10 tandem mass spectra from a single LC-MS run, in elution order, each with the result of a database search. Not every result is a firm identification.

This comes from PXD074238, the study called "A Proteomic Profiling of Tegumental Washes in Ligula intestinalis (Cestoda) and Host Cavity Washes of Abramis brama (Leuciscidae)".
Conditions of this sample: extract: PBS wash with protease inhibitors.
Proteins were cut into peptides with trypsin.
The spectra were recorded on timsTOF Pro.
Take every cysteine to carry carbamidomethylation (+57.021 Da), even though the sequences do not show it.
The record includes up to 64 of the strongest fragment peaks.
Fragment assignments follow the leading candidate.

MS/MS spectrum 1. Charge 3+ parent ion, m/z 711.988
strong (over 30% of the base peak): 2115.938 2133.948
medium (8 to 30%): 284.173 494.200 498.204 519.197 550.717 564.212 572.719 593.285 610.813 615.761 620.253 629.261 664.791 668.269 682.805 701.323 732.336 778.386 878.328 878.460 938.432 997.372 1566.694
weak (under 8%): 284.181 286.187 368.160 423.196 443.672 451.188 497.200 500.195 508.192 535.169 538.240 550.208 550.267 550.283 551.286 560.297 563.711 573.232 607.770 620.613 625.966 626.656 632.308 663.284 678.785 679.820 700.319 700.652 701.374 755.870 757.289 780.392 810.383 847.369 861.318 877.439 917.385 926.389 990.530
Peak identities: -
Proposed sequence: none found

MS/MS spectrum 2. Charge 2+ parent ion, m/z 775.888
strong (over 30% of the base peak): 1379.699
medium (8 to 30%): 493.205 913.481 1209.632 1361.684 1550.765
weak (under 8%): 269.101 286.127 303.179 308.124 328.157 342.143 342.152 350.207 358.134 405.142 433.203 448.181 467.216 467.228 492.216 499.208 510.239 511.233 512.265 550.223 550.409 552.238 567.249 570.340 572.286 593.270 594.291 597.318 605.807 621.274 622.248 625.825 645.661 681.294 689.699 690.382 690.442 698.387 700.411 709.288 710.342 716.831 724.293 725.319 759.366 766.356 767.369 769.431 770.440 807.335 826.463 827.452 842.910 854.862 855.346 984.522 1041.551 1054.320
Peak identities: -
Proposed sequence: no reliable match

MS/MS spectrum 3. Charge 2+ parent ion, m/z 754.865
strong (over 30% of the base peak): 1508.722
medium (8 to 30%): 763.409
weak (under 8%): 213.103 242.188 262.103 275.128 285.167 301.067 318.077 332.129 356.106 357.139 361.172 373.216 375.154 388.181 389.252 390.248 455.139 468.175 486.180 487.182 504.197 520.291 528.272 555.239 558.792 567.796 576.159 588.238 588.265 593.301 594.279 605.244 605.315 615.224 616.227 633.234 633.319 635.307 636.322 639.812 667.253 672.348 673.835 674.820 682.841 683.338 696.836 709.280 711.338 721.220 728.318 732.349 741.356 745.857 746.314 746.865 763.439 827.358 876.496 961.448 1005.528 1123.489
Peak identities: 520.291 y4; 635.307 y5 +D; 763.409 y6 +K; 876.496 y7 +L; 1005.528 y8 +E; 567.796 y9^2 +E; 682.841 y11^2 +TE; 711.338 y12^2 +G; 375.154 b4; 504.197 b5 +E; 633.234 b6 +E; 746.314 b7 +L; 558.792 y9-H2O^2; 673.835 y11-H2O^2; 357.139 b4-H2O; 486.180 b5-H2O; 615.224 b6-H2O; 728.318 b7-H2O; 605.244 a6; 745.857 precursor-H2O^2; 1508.722 precursor; 683.338 y11^2+i
Proposed sequence: SGTEEELKDM[Oxidation]IAR[Methyl] [65%]; SGTEEELKD[Methyl]M[Oxidation]IAR [20%]
Positional isomers that this scan does not fully resolve.

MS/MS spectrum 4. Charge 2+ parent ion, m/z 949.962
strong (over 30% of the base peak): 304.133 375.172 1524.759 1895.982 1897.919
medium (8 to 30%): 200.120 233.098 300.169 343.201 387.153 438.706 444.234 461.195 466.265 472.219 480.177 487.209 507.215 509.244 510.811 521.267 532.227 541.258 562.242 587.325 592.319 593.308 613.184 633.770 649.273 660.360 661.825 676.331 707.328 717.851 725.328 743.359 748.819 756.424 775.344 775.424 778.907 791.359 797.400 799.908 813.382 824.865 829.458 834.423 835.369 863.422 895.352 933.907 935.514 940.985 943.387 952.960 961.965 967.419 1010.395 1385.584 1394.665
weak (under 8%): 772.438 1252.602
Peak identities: 935.514 y7; 1524.759 y12; 233.098 b2 +TM; 304.133 b3 +A; 375.172 b4 +A; 472.219 b5 +P; 835.369 b8 +YAE; 813.382 b14^2
Proposed sequence: TMAAPYAEEYKEQLVK[Formyl] [40%]

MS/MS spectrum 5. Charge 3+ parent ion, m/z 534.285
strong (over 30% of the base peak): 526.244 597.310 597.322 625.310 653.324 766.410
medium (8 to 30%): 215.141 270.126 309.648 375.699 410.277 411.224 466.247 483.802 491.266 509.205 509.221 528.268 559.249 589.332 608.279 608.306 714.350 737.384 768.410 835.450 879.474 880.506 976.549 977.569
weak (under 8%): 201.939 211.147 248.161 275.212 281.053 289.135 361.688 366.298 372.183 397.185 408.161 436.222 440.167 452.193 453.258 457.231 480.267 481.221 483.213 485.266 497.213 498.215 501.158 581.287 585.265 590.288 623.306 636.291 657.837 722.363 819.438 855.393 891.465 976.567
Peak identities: 248.161 y2 +TK; 411.224 y3 +Y; 653.324 y5 +NQ; 766.410 y6 +L; 976.549 y8 +PI; 526.244 b4; 625.310 b5 +V; 722.363 b6 +P; 361.688 b6^2; 835.450 b7 +I; 480.267 y8-NH3^2; 509.221 b4-NH3; 608.279 b5-NH3; 497.213 int. WD[Dehydrated]NV
Proposed sequence: KWD[Dehydrated]NVPILNQYTK [85%]
Elemental formula: C75H113N19O20 | Matched intensity: 44% | Bonds covered: 7 of 12 | Order not fixed by the main ion series: K1-N4, N9-Q10, T12-K13

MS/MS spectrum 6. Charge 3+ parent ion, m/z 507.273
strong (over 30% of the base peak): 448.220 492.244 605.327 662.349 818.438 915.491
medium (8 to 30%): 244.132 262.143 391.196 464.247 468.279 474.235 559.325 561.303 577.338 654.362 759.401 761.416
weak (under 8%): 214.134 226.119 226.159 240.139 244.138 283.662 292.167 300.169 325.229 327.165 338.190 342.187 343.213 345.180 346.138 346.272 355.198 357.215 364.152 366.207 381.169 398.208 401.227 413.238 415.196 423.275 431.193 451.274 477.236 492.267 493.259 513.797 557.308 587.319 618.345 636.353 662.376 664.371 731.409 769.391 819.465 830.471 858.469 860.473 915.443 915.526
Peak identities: 448.220 y3 +WDK; 561.303 y4 +L; 662.349 y5 +T; 761.416 y6 +V; 818.438 y7 +G; 915.491 y8 +P; 492.244 b4; 605.327 b5 +I; 759.401 b7 +PG; 858.469 b8 +V; 244.132 y2-H2O; 431.193 y3-NH3; 327.165 b3-H2O; 474.235 b4-H2O; 587.319 b5-H2O; 464.247 a4; 731.409 a7; 830.471 a8; 300.169 int. LW; 346.138 int. D[Methyl]SF-H2O; 355.198 int. PGVT; 364.152 int. D[Methyl]SF; 415.196 int. LWD; 468.279 int. PGVTL; 477.236 int. D[Methyl]SFI; 654.362 int. PGVTLW
Proposed sequence: KD[Methyl]SFIPGVTLWDK [70%]; K[Methyl]DSFIPGVTLWDK [20%]
Positional isomers that this scan does not fully resolve.

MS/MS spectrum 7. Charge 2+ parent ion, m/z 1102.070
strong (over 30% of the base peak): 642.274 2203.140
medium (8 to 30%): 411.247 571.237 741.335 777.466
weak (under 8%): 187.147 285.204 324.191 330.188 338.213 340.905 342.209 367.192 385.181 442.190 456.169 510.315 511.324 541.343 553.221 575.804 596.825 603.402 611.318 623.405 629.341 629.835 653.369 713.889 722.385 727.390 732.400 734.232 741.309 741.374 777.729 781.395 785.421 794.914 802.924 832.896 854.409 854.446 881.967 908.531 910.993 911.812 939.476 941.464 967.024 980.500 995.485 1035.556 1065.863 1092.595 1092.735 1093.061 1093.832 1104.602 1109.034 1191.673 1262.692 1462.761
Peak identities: 411.247 y3 +VHR; 510.315 y4 +V; 623.405 y5 +I; 777.466 y7 +PG; 1035.556 y9 +EE; 1092.595 y10 +G; 1262.692 y12 +AV; 442.190 b5; 571.237 b6 +E; 642.274 b7 +A; 741.335 b8 +V; 854.409 b9 +L; 941.464 b10 +S; 553.221 b6-H2O; 1093.061 precursor-H2O^2; 2203.140 precursor
Proposed sequence: [Formyl]-EGGLGEAVLSAVGEEPGIVVHR [90%]
Elemental formula: C95H155N27O33 | Matched intensity: 64% | Bonds covered: 12 of 21 | Order not fixed by the main ion series: E1-G5, A11-V12, P16-G17, V20-R22

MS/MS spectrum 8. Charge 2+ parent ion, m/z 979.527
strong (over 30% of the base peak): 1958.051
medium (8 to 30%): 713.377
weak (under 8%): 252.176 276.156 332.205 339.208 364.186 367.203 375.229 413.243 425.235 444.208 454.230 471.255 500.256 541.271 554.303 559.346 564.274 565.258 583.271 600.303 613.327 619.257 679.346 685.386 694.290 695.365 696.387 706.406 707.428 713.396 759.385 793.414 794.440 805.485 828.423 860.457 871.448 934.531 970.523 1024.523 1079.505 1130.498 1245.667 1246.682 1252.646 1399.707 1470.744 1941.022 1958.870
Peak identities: 276.156 y2 +EK; 375.229 y3 +V; 559.346 y5 +AI; 706.406 y6 +F; 805.485 y7 +V; 934.531 y8 +E; 1245.667 y11 +PVD; 471.255 b4; 600.303 b5 +E; 713.377 b6 +L; 1024.523 b9 +PVD; 1252.646 b11 +EV; 1399.707 b12 +F; 1470.744 b13 +A; 367.203 b3-NH3; 454.230 b4-NH3; 583.271 b5-NH3; 695.365 b6-H2O; 793.414 b7-NH3; 685.386 a6; 970.523 precursor-H2O^2; 1958.051 precursor; 444.208 int. INSE
Proposed sequence: [Formyl]-KINSELPVDEVFAIVEK [80%]

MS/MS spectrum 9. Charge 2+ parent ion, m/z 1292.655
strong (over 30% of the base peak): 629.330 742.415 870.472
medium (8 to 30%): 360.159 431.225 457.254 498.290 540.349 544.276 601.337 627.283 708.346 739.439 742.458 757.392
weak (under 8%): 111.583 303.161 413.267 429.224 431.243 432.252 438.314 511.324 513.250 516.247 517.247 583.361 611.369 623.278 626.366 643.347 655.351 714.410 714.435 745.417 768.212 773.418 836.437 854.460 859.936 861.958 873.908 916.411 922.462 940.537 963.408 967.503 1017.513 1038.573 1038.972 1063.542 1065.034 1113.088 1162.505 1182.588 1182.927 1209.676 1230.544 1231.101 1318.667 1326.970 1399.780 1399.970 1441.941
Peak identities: 457.254 y4; 544.276 y5 +S; 1162.505 y9; 1063.542 y19^2; 1113.088 y20^2 +V; 360.159 b3 +MLN[Deamidated]; 516.247 b5 +VG; 629.330 b6 +L; 742.415 b7 +L; 870.472 b8 +Q; 1038.573 b10 +PA; 601.337 a6
Proposed sequence: MLN[Deamidated]VGLLQPAAVTIYEYYSPNAR [45%]

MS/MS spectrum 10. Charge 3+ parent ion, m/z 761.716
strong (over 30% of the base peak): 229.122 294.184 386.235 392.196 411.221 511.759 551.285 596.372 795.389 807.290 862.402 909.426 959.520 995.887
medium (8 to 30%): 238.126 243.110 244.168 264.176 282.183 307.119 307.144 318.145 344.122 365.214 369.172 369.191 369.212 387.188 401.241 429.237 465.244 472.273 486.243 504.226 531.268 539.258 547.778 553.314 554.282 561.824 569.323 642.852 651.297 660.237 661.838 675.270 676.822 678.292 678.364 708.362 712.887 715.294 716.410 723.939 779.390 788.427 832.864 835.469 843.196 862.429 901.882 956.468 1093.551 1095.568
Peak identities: 244.168 y2 +PK; 386.235 y4 +AA; 596.372 y6 +PI; 959.520 y9 +FSE; 678.292 b6; 862.402 b8 +AL; 369.212 y4-NH3
Proposed sequence: N[Deamidated]GFMNLALPFFAFSEPIAAPK [30%]